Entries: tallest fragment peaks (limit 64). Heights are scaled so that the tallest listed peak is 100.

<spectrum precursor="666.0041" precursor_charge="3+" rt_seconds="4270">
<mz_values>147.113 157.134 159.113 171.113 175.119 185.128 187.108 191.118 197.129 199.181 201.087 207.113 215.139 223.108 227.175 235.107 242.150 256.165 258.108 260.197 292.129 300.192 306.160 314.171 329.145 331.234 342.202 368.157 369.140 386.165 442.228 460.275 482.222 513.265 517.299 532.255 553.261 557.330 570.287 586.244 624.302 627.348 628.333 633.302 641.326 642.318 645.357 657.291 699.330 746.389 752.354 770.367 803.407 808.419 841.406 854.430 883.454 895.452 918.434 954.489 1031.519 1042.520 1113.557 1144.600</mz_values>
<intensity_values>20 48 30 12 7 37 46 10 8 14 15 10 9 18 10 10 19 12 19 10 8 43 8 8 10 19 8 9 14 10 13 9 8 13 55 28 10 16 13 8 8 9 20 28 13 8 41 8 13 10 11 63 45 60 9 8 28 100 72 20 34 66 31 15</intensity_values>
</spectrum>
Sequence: ALAEQGAELAFSYQGEALK - near certain, 99%
Modifications: none
Formula: C89H138N22O30
Calculated mass: 1994.9949 Da
Intensity explained: 59%
Bonds covered: 16 of 18
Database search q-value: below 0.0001
Precursor neutral mass: 1994.990 Da
Order taken from the database: A1-L2, E4-Q5
Matched peaks: y1 (147.113), a2 (157.134), b2 (185.128), internal AE (201.087), internal FS-CO (207.113), internal FS (235.107), b3 (256.165), internal EQ (258.108), y2 (260.197), internal YQ (292.129), internal LAE (314.171), internal AEQ (329.145), y3 (331.234), internal AEQG (386.165), internal LAEQ (442.228), y4 (460.275), b5 (513.265), y5 (517.299), b6-NH3 (553.261), b6 (570.287), b7-NH3 (624.302), y6-H2O (627.348), y6-NH3 (628.333), b7 (641.326), y6 (645.357), b8-H2O (752.354), b8 (770.367), y7 (808.419), b9 (883.454), y8 (895.452), b10 (954.489), y9 (1042.520), y10 (1113.557)

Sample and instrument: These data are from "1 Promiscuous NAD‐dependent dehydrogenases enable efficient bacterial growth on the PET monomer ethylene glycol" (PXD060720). The sample under study is from Paracoccus denitrificans SD1. The sample: material: cells. The digest was prepared with trypsin. Acquisition details: instrument Orbitrap Exploris 480, fragmentation HCD.